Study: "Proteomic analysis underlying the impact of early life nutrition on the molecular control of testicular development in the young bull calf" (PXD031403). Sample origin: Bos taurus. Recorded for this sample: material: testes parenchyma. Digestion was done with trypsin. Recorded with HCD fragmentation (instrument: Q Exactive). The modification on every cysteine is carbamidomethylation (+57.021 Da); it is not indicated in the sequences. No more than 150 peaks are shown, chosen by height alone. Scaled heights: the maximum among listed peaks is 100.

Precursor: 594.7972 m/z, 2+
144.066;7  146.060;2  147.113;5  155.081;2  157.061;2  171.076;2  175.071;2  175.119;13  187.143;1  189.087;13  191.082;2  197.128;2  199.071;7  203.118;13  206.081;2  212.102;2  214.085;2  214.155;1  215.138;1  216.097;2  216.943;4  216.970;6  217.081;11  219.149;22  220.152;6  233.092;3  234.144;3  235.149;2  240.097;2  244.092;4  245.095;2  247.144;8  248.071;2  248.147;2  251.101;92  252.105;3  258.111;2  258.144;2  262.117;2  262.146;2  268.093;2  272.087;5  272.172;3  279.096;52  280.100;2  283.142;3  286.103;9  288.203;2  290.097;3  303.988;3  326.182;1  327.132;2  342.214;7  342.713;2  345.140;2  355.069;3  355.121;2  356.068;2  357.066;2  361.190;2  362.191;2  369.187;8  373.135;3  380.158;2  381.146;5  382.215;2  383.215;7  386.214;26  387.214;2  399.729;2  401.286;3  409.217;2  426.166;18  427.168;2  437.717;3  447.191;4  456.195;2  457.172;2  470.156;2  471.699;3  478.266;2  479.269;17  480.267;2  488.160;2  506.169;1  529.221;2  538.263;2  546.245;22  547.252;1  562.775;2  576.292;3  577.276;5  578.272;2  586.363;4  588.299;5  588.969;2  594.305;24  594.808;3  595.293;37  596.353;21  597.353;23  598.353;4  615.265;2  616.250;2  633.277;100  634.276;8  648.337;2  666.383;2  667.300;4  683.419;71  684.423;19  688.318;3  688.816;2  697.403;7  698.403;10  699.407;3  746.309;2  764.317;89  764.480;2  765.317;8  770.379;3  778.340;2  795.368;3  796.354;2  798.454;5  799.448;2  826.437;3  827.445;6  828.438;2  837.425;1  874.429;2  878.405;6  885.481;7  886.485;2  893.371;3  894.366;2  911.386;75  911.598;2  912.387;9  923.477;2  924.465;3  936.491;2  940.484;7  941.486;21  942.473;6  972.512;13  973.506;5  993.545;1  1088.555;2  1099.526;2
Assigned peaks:
175.12 y_1
288.20 y_2
401.29 y_3
586.36 y_5
683.42 y_6
342.21 y_6 2+
798.45 y_7
399.73 y_7 2+
885.48 y_8
972.51 y_9
217.08 b_2
506.17 b_5
199.07 b_2-H2O
286.10 b_3-H2O
373.14 b_4-H2O
488.16 b_5-H2O
189.09 a_2
342.71 y_6 2+ isotope
684.42 y_6 isotope
886.49 y_8 isotope
Proposed peptide: DTSSDPGQLLR
Confidence: near certain
PTMs: none
Elemental formula: C48H81N15O20
Monoisotopic mass: 1187.5782 Da
Mass error: +1.4 ppm
Backbone bonds with an ion: 8 of 10
Source protein: LOC508963 protein (OTULIN, A6QLU9)
Position in protein: 264-274
Organism: Bos taurus
Neutral mass: 1187.580 Da
Stretches of unproven order: D1-T2, G7-Q8
Probably mixed in: VFNETPINPR, 2+, precursor 593.81. Ions: b_2 247.14, y_2 272.17, b_3 361.19, y_3 386.21, y_5 596.35, y_6 697.40, y_7 826.44, y_8 940.48